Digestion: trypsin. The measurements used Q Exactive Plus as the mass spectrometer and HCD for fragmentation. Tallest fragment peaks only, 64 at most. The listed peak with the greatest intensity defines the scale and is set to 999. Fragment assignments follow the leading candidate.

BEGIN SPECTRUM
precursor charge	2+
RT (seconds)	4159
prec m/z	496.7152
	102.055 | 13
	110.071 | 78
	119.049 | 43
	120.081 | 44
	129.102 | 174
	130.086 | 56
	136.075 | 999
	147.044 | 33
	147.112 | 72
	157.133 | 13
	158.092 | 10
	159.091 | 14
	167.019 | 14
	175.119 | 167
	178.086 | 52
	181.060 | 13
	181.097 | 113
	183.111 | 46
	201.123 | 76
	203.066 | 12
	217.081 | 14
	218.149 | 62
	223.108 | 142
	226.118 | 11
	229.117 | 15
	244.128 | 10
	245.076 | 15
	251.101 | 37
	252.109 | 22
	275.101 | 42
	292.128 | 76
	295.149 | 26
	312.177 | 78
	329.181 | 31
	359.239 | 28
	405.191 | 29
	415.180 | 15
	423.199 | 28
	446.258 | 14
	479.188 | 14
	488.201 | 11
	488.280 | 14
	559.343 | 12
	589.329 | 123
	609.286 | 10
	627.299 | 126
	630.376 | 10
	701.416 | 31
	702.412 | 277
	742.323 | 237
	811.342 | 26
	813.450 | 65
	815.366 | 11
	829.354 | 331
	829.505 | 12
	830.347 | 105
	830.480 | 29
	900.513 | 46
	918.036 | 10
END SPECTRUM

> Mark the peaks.
* 136.075 = imm Y
* 829.354 = y6
* 742.323 = y5
* 175.119 = y1
* 223.108 = a2
* 627.299 = y4
* 312.177 = y2
* 110.071 = imm H
* 251.101 = b2
* 295.149 = y2-NH3
* 811.342 = y6-H2O
* 415.180 = y6²⁺
* 245.076 = internal DE
* 159.091 = imm W
* 217.081 = internal DE-CO
* 102.055 = imm E
* 203.066 = internal SD
* 488.201 = precursor-NH3²⁺
* 609.286 = y4-H2O
* 158.092 = y1-NH3

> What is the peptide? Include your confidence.
YSDEWHR
Conf.: 0.99

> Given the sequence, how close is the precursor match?
The calculated m/z is 496.7147, so the error is +1.1 ppm.

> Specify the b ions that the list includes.
b2.

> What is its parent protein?
Cytochrome c oxidase, subunit CcoO (VC_1441, Q9KS20), residues 121 to 127.

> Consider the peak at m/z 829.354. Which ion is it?
Peak m/z 829.354 -> y6: the last 6 residues (SDEWHR), charge 1+.